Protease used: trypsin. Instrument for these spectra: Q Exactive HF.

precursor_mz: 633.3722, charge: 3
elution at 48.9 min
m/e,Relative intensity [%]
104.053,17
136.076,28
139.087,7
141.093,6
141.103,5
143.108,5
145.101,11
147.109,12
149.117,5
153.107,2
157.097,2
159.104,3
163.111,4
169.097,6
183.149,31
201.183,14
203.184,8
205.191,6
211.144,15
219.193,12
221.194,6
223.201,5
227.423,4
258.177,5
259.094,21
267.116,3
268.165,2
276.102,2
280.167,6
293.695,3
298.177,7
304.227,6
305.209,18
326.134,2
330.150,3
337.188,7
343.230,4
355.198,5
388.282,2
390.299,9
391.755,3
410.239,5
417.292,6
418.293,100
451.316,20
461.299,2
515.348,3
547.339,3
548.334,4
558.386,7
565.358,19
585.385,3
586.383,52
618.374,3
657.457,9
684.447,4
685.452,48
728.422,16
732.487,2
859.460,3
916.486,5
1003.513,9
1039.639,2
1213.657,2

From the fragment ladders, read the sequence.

The precursor appears at m/z 633.3722 with charge 3+; its neutral mass is 1897.095 Da.

In the y series, reading runs from the C-terminus and begins at water plus a proton (19.018):
y1 451.316: +432.298 = K(+304.21)
y2 565.358: +114.042 = N
y3 728.422: +163.064 = Y
y4 859.460: +131.038 = M
y5 916.486: +57.026 = G
y6 1003.513: +87.027 = S
y8 1213.657: +210.144 = maybe L/I + P; order not shown
From the last y ion to the intact peptide (MH+): 684.45 = an unassigned stretch

b series | from N-terminus | start H+ (1.007):
b1 418.293: +417.286 = L/I with the terminal +304.21
b2 515.348: +97.055 = P
b3 586.383: +71.035 = A
b4 685.452: +99.069 = V
b? 1039.639: +354.187 = an unassigned stretch

Combined: [+304.2054]-LPAV[gap 210.144]SGMYNK[+304.2054]. These steps give only the mass of each gap. Leu and Ile weigh the same, so both are written L.

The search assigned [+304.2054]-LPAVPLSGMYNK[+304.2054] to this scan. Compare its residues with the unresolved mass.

210.144 Da is PL, whose residues add up to 210.137.
Total: 1897.096 Da calculated, 1897.095 Da from the precursor.

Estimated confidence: near certain, 99%
Identified fragments: 418.29 b(1), 586.38 b(3), 685.45 b(4), 183.15 PL-CO internal, 136.08 imm Y, 451.32 y(1), 565.36 y(2), 305.21 intact tag, 104.05 imm M, 728.42 y(3), 211.14 PL internal, 657.46 a(4), 390.30 a(1), 1003.51 y(6), 298.18 PLS internal, 558.39 a(3), 169.10 PA internal, 280.17 PLS-H2O internal, 916.49 y(5), 141.10 PA-CO internal, 355.20 PLSG internal, 548.33 y(2)-NH3, 859.46 y(4), 515.35 b(2), 268.17 PAV internal, 276.10 SGM internal, 1039.64 b(8), 1213.66 y(8)